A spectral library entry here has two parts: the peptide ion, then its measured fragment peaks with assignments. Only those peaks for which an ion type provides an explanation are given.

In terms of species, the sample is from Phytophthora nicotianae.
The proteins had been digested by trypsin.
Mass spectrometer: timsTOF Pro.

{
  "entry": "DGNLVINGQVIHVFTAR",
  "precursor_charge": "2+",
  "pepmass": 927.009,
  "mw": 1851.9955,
  "masses": [400.1840, 482.2230, 494.2770, 499.2560, 593.3380, 730.4050, 783.9600, 843.4920, 942.5530, 1123.6050, 1127.6250, 1354.7600, 1737.9840, 1853.0060],
  "heights": [3, 1, 3, 2, 2, 2, 1, 2, 1, 1, 1, 5, 2, 100],
  "annotation": ["b4", "b5-NH3", "y4", "b5", "y5", "y6", "y14 2+", "y7", "y8", "b11", "y10", "y12", "y16", "precursor"]
}
Match probability: 99%